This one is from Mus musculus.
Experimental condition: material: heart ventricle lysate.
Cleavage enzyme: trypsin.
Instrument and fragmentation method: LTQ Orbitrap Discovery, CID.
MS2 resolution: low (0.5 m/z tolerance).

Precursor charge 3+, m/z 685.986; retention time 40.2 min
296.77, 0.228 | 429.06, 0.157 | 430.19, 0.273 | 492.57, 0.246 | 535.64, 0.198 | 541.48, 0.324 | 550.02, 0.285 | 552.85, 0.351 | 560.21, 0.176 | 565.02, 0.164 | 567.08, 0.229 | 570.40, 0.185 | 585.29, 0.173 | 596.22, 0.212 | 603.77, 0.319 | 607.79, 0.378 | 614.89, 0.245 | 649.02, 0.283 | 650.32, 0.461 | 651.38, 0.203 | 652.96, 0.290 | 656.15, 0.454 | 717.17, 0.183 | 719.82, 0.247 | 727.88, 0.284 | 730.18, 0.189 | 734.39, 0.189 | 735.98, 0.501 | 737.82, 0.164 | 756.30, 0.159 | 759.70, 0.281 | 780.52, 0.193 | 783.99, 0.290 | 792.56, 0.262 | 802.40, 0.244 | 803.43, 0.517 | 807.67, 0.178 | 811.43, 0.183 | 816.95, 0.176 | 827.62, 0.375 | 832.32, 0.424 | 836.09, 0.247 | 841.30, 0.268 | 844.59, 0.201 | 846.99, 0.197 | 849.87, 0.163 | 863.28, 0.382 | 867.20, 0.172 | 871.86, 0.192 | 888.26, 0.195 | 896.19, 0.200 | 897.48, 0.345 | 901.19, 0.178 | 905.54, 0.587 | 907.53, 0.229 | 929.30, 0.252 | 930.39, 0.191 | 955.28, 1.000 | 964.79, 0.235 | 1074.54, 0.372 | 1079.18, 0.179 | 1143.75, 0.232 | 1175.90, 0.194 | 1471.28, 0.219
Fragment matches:
y5+	585.29
y6+ +A	656.15
y7+ +M[+15.9949]	803.43
y14++	807.67
y15++ +E	871.86
y16++ +N	929.30
y17++ +A	964.79
b7+	734.39
b15++	841.30
b17++ +EV	955.28
y11-H2O++	652.96
b15-H2O++	832.32
Top candidate: [+57.0215]-AANEAGYFNEEM[+15.9949]APIEVK
Confidence: about even
Runners-up: AANE[+57.0215]AGYFNEEM[+15.9949]APIEVK [less likely]
The doubt is over which residue is modified.
Precursor neutral mass: 2054.936 Da